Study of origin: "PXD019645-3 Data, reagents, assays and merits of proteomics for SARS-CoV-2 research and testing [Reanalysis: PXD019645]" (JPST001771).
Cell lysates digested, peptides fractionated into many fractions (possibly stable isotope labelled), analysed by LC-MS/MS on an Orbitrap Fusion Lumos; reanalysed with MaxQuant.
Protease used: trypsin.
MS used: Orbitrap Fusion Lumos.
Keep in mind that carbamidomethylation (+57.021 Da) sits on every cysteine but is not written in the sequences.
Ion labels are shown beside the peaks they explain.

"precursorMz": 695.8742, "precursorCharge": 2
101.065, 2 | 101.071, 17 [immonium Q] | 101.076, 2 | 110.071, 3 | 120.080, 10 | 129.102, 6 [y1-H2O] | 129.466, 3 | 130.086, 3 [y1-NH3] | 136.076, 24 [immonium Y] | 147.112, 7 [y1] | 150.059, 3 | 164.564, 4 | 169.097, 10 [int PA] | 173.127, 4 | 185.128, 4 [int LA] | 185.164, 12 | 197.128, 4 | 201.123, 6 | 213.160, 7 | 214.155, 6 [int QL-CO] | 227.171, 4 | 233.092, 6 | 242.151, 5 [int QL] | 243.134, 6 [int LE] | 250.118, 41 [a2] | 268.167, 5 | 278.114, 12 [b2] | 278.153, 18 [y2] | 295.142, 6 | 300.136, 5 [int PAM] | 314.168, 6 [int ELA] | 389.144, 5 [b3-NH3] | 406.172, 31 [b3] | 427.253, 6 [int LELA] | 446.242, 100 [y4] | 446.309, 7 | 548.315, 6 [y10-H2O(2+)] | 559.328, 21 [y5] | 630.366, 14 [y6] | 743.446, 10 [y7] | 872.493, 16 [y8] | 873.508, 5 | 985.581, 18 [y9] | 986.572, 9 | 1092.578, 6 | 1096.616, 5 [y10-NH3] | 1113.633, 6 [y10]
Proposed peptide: NYQLELALPAMK (99%)
Modified residues: none | Calculated monoisotopic mass: 1389.7326 Da | Mass error: +0.9 ppm | Intensity explained: 79% | Observed mass: 1389.734 Da | Order taken from the database: N1-Y2, P9-A10